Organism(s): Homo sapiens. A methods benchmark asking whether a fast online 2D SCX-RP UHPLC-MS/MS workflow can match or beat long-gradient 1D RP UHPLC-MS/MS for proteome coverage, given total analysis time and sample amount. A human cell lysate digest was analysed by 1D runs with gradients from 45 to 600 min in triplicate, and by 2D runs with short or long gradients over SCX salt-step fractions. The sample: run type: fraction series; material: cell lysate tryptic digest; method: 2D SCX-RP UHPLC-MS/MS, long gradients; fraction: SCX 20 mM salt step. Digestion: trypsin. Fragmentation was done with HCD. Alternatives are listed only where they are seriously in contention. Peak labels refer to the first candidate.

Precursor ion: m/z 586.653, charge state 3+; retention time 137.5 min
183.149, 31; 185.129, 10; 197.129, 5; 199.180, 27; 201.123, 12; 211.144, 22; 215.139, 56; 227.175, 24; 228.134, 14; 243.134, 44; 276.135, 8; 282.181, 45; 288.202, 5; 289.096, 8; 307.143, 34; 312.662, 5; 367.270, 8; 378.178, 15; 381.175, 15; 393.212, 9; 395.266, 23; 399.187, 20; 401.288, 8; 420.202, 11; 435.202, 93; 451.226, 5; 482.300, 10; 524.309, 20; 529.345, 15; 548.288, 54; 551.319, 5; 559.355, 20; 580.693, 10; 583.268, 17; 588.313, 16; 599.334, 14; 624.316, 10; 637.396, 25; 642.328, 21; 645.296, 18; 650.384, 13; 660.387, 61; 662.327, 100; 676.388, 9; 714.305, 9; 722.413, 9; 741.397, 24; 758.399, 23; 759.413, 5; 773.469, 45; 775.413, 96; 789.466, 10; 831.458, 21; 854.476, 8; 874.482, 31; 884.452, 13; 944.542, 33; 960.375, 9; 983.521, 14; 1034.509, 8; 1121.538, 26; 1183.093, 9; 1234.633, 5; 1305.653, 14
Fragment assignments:
y2 +C[+57.0215]K: 307.143
y3 +A: 378.178
y4 +G: 435.202
y5 +I: 548.288
y6 +N: 662.327
y7 +L: 775.413
y8 +V: 874.482
y9 +C[+57.0215]: 1034.509
y10 +S: 1121.538
y11 +L: 1234.633
y12 +A: 1305.653
y14²⁺ +PI: 758.399
b2 +LQ[+0.9840]: 243.134
b5 +PIA: 524.309
b6 +L: 637.396
b8 +SC[+57.0215]: 884.452
b9 +V: 983.521
y6-NH3: 645.296
a2: 215.139
internal PI-CO: 183.149
internal IA: 185.129
internal LS: 201.123
internal PI: 211.144
internal LN: 228.134
internal PIA: 282.181
internal GAC[+57.0215]: 289.096
internal PIAL: 395.266
internal PIALS: 482.300
internal PIALSC[+57.0215]: 642.328
Peptide call: LQ[+0.9840]PIALSC[+57.0215]VLNIGAC[+57.0215]K [secure]
Chemical formula: C76H132N20O23S2 | Share of listed intensity explained: 63% | Protein match: Peptidyl-prolyl cis-trans isomerase D (PPID, Q08752) | Position in protein: 268-283 | Species: Homo sapiens | Neutral mass: 1756.937 Da | Order not shown by the fragments: L1-Q2, P3-I4, C15-K16